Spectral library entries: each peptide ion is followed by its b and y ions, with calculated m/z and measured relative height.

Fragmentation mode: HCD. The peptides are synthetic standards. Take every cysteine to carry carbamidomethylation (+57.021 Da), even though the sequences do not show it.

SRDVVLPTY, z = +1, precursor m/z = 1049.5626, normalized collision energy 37
182.081;61 [y(1)],
244.140;245 [b(2)],
283.129;347 [y(2)],
359.167;999 [b(3)],
380.182;632 [y(3)],
458.236;469 [b(4)],
493.266;143 [y(4)],
557.304;673 [b(5)],
670.388;530 [b(6)],
767.441;41 [b(7)],
868.489;82 [b(8)],
962.531;41 [y(8)]

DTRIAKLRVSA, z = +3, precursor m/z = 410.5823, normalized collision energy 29
177.087;127 [y(2)],
217.082;32 [b(2)],
273.174;48 [y(5)^2],
276.155;16 [y(3)],
279.156;32 [b(5)^2],
337.221;159 [y(6)^2],
343.203;32 [b(6)^2],
372.740;63 [y(7)^2],
373.183;301 [b(3)],
399.745;79 [b(7)^2],
429.282;32 [y(8)^2],
432.257;333 [y(4)],
477.796;159 [b(8)^2],
486.267;270 [b(4)],
507.333;143 [y(9)^2],
527.330;79 [b(9)^2],
545.341;999 [y(5)],
557.304;460 [b(5)],
557.856;127 [y(10)^2],
570.846;111 [b(10)^2],
673.436;238 [y(6)],
685.399;95 [b(6)],
744.473;63 [y(7)]

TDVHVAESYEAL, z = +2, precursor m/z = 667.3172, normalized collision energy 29
132.102;989 [y(1)],
203.139;999 [y(2)],
217.082;110 [b(2)],
453.209;290 [b(4)],
552.278;639 [b(5)],
566.251;290 [b(10)^2],
623.315;500 [b(6)],
752.357;609 [b(7)],
839.389;819 [b(8)],
1002.453;390 [b(9)],
1131.495;999 [b(10)],
1202.532;380 [b(11)]

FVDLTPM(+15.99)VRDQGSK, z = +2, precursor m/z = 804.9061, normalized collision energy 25
247.144;100 [b(2)],
362.171;400 [b(3)],
419.225;200 [y(4)],
517.258;200 [y(9)^2],
576.303;300 [b(5)],
624.324;300 [y(11)^2],
681.838;400 [y(12)^2],
1033.510;999 [y(9)],
1134.557;300 [y(10)],
1190.587;200 [b(10)],
1362.668;100 [y(12)]

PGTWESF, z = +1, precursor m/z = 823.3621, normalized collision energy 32
155.081;380 [b(2)],
166.086;130 [y(1)],
253.118;110 [y(2)],
256.129;999 [b(3)],
382.161;40 [y(3)],
442.208;390 [b(4)],
568.240;50 [y(4)],
571.251;410 [b(5)],
658.283;160 [b(6)]

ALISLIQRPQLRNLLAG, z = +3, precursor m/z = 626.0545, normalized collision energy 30
147.076;40 [y(2)],
185.128;260 [b(2)],
298.213;50 [b(3)],
385.245;30 [b(4)],
498.329;10 [b(5)],
569.346;40 [y(10)^2],
633.375;110 [y(11)^2],
689.917;360 [y(12)^2],
746.460;230 [y(13)^2],
752.460;50 [b(13)^2],
789.976;999 [y(14)^2],
809.002;30 [b(14)^2],
846.518;649 [y(15)^2],
865.544;50 [b(15)^2],
981.584;30 [y(9)]

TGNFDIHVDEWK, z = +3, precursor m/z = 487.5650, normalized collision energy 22
147.113;30 [y(1)],
159.076;310 [b(2)],
273.119;70 [b(3)],
333.192;200 [y(2)],
393.182;30 [b(7)^2],
407.198;90 [y(6)^2],
420.188;20 [b(4)],
442.717;10 [b(8)^2],
462.235;40 [y(3)],
463.740;529 [y(7)^2],
500.230;10 [b(9)^2],
521.254;150 [y(8)^2],
535.215;120 [b(5)],
564.751;60 [b(10)^2],
577.262;60 [y(4)],
594.788;480 [y(9)^2],
651.809;999 [y(10)^2],
657.791;20 [b(11)^2],
676.330;120 [y(5)],
680.320;969 [y(11)^2],
813.389;80 [y(6)],
926.473;20 [y(7)],
1041.500;30 [y(8)]

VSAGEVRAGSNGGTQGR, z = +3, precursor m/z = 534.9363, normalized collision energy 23
187.108;220 [b(2)],
315.166;10 [b(4)],
444.209;20 [b(5)],
518.268;10 [y(5)],
530.766;40 [y(11)^2],
543.277;10 [b(6)],
575.290;20 [y(6)],
580.300;130 [y(12)^2],
644.821;80 [y(13)^2],
673.332;390 [y(14)^2],
708.851;999 [y(15)^2],
752.367;599 [y(16)^2]